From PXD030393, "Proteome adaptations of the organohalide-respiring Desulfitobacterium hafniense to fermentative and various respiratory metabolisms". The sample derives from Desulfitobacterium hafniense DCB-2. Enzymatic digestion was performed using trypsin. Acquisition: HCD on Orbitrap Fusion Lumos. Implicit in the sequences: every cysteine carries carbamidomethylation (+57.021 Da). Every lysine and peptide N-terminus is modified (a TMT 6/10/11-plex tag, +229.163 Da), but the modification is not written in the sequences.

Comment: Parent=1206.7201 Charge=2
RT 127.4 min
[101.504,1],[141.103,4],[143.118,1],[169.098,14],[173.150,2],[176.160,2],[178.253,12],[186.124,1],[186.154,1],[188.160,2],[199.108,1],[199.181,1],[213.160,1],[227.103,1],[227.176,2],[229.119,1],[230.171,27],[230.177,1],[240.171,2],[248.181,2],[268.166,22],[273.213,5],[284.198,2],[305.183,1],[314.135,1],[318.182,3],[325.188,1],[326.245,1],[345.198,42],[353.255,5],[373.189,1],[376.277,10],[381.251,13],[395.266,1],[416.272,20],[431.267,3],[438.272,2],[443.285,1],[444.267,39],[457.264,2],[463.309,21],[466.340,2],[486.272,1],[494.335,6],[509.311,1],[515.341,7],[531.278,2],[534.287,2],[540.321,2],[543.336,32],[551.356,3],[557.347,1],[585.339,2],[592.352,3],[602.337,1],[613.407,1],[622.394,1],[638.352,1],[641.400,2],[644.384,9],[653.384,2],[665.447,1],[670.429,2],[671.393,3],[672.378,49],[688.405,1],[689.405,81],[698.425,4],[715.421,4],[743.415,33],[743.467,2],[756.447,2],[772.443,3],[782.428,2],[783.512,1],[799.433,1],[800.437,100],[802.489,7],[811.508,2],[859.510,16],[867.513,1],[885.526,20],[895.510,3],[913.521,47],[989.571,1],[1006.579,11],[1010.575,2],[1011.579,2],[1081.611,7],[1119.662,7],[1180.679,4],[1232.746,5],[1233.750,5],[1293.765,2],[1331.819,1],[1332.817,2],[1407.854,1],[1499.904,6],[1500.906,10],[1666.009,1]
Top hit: DVVEAGIPAVLLFGLPESK
Probability: 0.99
Modifications: only the fixed ones; Molecular formula: C107[13C]8H188N22[15N]2O31; Monoisotopic mass: 2411.4081 Da; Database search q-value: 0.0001; Species: Desulfitobacterium hafniense; Measured neutral mass: 2411.426 Da
Matched peaks:
| m/z | ion |
|---|---|
| 141.10 | int. PA-CO |
| 169.10 | int. PA |
| 199.11 | int. PE-CO |
| 199.18 | int. LL-CO |
| 213.16 | int. VL |
| 227.10 | int. PE |
| 227.18 | int. LL |
| 229.12 | int. VE |
| 230.17 | whole tag |
| 268.17 | int. GIP |
| 284.20 | int. AVL |
| 314.14 | int. PES |
| 318.18 | int. LFG |
| 326.25 | int. VLL |
| 345.20 | b1 |
| 376.28 | y1 |
| 381.25 | int. IPAV |
| 416.27 | a2 |
| 431.27 | int. LLFG |
| 444.27 | b2 |
| 463.31 | y2 |
| 494.34 | int. PAVLL |
| 515.34 | a3 |
| 543.34 | b3 |
| 592.35 | y3 |
| 641.40 | int. PAVLLF |
| 644.38 | a4 |
| 671.39 | y4-H2O |
| 672.38 | b4 |
| 689.41 | y4 |
| 715.42 | a5 |
| 743.42 | b5 |
| 772.44 | a6 |
| 782.43 | b6-H2O |
| 800.44 | b6 |
| 802.49 | y5 |
| 859.51 | y6 |
| 885.53 | a7 |
| 895.51 | b7-H2O |
| 913.52 | b7 |
| 1006.58 | y7 |
| 1010.58 | b8 |
| 1011.58 | b8 M+1 |
| 1081.61 | b9 |
| 1119.66 | y8 |
| 1180.68 | b10 |
| 1232.75 | y9 |
| 1233.75 | y9 M+1 |
| 1293.77 | b11 |
| 1331.82 | y10 |
| 1332.82 | y10 M+1 |
| 1499.90 | y12 |
| 1500.91 | y12 M+1 |